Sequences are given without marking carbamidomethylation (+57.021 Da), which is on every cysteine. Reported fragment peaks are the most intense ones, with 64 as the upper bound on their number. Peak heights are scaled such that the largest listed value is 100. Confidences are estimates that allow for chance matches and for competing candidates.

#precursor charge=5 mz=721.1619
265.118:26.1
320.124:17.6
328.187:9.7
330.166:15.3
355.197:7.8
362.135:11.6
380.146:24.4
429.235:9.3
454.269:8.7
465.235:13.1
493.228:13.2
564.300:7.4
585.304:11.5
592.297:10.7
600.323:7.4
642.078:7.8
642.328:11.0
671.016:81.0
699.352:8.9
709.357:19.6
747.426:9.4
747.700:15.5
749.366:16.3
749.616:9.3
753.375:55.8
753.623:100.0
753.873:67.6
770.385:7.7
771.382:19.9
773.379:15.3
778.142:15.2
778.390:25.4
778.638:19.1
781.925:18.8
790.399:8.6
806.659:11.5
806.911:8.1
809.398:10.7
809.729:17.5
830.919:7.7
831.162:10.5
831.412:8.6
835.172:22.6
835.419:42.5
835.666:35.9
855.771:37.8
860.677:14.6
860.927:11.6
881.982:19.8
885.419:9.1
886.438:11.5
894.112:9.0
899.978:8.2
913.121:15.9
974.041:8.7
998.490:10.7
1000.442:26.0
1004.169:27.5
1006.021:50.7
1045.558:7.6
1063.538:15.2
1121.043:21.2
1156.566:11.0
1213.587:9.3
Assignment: YTDLVPKEVMNADDPDLQRPDEEAIKEITEK
Confidence in the match: 90%
Other candidates: n/a
Monoisotopic mass: 3600.7505 Da; Species: Homo sapiens; Neutral mass: 3600.773 Da; Order taken from the database: Y1-T2, P6-V9, P15-D16, L17-I25, K26-K31
Annotated peaks: y(6) (747.43); y(15)++ (899.98); y(15)+++ (600.32); y(17)++ (1006.02); y(17)+++ (671.02); y(18)++ (1063.54); y(18)+++ (709.36); y(19)++ (1121.04); y(19)+++ (747.70); y(20)++ (1156.57); y(20)+++ (771.38); y(21)++ (1213.59); y(21)+++ (809.40); y(26)+++ (1004.17); b(2) (265.12); b(3) (380.15); b(4) (493.23); b(5) (592.30); b(9) (1045.56); b(3)-H2O (362.14); b(8)-NH3++ (465.24); a(5) (564.30); int. DLV (328.19); int. TDL (330.17); int. PKE (355.20); int. TDLV (429.24); int. VPKE (454.27); int. PKEVM (585.30); int. PKEVMN (699.35); y(21)+++ M+1 (809.73)

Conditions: The sample comes from Homo sapiens. Sample conditions: strain: HEK293T; material: cells. The protease used was trypsin. Dissociation method: HCD.